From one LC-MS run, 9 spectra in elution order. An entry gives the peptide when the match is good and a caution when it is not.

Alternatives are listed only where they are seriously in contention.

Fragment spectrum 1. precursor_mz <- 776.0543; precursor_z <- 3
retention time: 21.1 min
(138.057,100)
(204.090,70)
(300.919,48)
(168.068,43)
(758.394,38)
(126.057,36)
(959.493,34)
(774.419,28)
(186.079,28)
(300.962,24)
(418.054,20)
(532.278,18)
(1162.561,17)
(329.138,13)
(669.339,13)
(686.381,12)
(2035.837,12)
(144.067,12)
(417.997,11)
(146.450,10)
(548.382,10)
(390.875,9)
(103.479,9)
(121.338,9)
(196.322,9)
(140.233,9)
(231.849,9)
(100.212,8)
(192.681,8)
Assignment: unknown

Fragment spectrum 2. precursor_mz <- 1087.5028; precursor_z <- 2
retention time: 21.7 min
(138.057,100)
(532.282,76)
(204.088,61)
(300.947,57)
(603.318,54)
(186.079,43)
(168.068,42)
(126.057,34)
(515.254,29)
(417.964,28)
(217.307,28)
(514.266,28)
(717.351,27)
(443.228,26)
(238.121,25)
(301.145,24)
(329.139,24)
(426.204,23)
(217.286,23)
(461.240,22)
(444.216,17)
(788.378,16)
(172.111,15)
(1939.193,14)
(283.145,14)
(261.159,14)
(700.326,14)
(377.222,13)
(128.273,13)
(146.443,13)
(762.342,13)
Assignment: not identified

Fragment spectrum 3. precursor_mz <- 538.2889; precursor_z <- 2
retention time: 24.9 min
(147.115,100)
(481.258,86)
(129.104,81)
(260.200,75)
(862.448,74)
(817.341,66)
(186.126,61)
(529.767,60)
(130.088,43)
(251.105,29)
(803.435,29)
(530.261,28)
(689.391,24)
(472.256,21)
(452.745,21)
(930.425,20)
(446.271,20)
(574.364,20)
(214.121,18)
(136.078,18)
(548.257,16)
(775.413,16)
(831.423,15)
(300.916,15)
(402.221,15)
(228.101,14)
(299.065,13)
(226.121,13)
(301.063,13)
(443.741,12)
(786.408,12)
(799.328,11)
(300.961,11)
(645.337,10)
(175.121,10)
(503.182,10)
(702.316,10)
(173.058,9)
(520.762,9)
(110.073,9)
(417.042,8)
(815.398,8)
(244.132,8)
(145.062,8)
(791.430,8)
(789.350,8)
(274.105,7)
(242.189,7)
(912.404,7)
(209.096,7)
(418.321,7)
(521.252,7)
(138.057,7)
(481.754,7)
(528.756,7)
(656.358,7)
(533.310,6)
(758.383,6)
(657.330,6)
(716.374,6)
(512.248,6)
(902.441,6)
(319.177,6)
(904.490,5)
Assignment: NVSGGQTISGR, 65%
Fragment ions: 175.121 y1, 186.126 a2, 214.121 b2, 226.121 internal VSG-H2O, 244.132 internal VSG, 319.177 y3, 472.256 y10-H2O^2, 481.258 y10^2, 529.767 prec-NH3^2, 533.310 y5, 758.383 y8-NH3, 775.413 y8, 862.448 y9

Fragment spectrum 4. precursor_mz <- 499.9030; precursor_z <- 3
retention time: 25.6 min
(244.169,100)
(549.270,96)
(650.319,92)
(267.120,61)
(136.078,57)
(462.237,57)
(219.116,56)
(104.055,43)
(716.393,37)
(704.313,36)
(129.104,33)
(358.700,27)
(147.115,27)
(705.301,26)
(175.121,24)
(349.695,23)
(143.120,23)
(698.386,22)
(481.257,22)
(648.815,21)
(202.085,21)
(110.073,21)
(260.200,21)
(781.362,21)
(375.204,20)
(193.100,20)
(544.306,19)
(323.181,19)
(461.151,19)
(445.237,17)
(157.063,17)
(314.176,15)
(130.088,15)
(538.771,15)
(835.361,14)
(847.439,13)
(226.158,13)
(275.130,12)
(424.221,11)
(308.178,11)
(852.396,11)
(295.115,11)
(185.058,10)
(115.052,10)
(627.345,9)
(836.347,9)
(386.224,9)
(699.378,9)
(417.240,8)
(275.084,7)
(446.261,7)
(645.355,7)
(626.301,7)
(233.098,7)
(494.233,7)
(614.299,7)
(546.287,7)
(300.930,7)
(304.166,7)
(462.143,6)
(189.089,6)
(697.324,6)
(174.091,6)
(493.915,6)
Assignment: unassigned

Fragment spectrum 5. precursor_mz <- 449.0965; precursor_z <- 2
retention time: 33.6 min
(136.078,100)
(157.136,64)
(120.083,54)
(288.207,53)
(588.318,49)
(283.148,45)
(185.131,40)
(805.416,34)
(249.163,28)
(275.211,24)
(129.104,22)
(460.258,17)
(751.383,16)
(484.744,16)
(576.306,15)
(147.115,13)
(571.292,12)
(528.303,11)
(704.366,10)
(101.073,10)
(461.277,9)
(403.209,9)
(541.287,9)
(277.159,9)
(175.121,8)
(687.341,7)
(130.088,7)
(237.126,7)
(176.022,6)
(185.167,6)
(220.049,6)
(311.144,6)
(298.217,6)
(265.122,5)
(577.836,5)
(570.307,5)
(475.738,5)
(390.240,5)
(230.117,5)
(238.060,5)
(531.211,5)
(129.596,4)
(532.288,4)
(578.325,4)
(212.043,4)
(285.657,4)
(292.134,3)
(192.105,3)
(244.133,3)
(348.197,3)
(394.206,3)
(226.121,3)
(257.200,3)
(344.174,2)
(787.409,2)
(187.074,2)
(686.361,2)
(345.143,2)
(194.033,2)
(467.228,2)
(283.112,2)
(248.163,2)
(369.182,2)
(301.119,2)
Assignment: no confident match

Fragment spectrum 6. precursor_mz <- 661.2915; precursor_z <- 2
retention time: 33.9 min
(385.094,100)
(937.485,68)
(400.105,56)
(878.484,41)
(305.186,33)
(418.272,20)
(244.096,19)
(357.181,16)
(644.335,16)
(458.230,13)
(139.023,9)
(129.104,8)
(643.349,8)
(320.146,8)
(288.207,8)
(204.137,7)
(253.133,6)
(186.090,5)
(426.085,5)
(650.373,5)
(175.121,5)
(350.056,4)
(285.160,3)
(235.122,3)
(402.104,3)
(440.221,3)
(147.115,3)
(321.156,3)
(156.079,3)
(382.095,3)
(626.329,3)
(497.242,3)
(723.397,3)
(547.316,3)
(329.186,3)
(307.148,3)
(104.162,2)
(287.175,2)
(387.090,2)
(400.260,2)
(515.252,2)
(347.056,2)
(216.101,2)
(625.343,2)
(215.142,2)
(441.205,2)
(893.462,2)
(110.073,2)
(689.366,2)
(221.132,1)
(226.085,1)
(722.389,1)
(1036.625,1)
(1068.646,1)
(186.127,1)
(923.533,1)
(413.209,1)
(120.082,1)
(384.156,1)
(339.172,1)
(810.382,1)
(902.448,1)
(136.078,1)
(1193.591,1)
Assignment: no confident match

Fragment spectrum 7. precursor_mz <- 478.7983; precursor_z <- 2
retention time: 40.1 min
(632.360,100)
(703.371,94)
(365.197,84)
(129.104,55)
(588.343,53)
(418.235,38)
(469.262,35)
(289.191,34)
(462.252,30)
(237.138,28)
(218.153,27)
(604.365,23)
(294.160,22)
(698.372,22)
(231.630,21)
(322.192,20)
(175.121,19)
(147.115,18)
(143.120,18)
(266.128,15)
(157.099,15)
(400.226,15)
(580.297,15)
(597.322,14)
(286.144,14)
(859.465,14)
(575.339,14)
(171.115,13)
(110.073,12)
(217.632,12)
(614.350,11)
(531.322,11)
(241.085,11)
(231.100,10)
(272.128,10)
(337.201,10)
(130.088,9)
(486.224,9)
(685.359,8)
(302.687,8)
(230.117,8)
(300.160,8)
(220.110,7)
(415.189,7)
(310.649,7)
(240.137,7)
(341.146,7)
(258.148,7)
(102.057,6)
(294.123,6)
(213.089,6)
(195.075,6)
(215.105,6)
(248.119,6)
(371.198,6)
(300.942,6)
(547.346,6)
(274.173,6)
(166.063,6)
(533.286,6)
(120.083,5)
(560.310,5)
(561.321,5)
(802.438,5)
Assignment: AVLLVANEK, 55%
Fragment ions: 130.088 y1-NH3, 143.120 a2, 147.115 y1, 171.115 b2, 258.148 y2-H2O, 337.201 y6^2, 560.310 y5

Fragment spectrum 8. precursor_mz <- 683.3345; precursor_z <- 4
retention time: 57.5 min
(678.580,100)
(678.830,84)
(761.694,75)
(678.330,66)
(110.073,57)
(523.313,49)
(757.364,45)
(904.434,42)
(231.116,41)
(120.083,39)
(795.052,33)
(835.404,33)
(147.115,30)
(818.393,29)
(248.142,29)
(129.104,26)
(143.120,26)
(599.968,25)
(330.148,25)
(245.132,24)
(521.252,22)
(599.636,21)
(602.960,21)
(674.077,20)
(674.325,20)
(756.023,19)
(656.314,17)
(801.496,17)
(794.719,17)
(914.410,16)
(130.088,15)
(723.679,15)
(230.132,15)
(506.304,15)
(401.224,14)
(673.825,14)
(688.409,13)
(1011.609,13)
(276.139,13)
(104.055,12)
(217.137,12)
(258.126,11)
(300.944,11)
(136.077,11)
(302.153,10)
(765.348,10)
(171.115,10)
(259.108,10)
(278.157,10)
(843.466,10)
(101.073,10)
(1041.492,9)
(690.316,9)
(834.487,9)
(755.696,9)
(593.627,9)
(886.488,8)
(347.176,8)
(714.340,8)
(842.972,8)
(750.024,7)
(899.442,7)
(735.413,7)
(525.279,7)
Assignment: unidentified

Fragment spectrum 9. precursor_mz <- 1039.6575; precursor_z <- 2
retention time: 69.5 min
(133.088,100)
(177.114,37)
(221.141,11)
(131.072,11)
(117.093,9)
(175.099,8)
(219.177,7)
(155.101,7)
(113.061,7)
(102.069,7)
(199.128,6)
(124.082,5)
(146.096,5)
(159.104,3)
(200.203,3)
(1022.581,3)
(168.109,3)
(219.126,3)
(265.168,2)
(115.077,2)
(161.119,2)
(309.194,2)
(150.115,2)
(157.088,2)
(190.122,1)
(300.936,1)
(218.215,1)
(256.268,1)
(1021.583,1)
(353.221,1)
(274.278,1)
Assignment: unidentified

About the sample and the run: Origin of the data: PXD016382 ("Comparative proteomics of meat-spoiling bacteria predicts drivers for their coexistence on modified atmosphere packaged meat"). The peptides result from digestion with trypsin. Acquisition: HCD on Q Exactive HF-X.